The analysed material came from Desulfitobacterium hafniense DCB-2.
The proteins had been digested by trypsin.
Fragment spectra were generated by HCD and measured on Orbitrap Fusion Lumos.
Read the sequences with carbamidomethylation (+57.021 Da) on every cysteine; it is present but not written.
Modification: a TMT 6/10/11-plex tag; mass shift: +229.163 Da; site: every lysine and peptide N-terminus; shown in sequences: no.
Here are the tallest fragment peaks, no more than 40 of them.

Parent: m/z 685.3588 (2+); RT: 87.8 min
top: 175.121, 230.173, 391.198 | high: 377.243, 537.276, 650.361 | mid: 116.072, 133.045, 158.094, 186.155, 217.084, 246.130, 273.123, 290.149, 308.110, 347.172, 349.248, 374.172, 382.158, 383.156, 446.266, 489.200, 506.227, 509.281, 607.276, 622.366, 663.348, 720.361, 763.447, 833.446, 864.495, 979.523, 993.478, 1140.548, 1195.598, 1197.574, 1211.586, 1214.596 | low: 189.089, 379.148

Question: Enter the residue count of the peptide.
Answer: Residues: 9.

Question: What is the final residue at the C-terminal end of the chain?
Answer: Arginine, symbol R.

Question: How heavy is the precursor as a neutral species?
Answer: 1368.703 Da, the result of (m/z minus 1.00728) times 2.

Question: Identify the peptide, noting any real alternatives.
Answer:
- FCIITDTDR 0.99

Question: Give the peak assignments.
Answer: 133.05 -> immonium C(cam); 158.09 -> y(1)-NH3; 175.12 -> y(1); 189.09 -> int. TD-CO; 217.08 -> int. TD; 230.17 -> tag ion; 273.12 -> y(2)-NH3; 290.15 -> y(2); 349.25 -> a(1); 374.17 -> y(3)-NH3; 377.24 -> b(1); 391.20 -> y(3); 489.20 -> y(4)-NH3; 506.23 -> y(4); 509.28 -> a(2); 537.28 -> b(2); 607.28 -> y(5); 622.37 -> a(3); 650.36 -> b(3); 720.36 -> y(6); 763.45 -> b(4); 833.45 -> y(7); 864.50 -> b(5); 979.52 -> b(6); 993.48 -> y(8); 1195.60 -> b(8)

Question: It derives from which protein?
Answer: Iron-containing alcohol dehydrogenase (Dhaf_0514, B8FUT5), residues 153 to 161.

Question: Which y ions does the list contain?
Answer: y1, y2, y3, y4, y5, y6, y7 and y8.